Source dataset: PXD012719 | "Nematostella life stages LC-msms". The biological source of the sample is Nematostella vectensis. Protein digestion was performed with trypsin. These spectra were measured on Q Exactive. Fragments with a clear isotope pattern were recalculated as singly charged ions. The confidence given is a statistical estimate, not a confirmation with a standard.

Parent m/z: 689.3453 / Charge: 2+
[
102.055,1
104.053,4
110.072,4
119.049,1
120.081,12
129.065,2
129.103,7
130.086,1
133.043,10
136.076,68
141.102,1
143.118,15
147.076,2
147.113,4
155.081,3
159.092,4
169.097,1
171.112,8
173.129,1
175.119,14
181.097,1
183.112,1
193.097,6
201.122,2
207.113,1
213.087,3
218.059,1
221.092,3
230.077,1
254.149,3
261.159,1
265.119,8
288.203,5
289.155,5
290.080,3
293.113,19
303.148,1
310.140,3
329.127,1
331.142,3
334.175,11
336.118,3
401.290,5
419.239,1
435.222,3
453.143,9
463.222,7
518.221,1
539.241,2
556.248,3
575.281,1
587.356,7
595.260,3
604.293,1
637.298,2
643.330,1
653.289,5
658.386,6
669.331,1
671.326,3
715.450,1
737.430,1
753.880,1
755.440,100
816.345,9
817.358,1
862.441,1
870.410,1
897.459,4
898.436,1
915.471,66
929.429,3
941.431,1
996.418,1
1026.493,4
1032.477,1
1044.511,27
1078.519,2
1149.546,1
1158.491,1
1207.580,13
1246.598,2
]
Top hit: GIYEC(cam)PAGEILR, 0.99
Modified residues: carbamidomethylation on C5
Molecular formula: C60H96N16O19S
Error: +0.2 ppm
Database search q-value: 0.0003
Species: Nematostella vectensis
Measured neutral mass: 1376.676 Da
Assignments:
175.119,y1
288.203,y2
401.290,y3
587.356,y5
658.386,y6
755.440,y7
915.471,y8
1044.511,y9
1207.580,y10
604.293,y10(2+)
171.112,b2
334.175,b3
463.222,b4
737.430,y7-H2O
897.459,y8-H2O
898.436,y8-NH3
1026.493,y9-H2O
143.118,a2
435.222,a4
129.065,int AG
141.102,int PA-CO
169.097,int PA
265.119,int YE-CO
290.080,int EC(cam)
293.113,int YE
329.127,int C(cam)PA
453.143,int YEC(cam)
102.055,immonium E
133.043,immonium C(cam)
136.076,immonium Y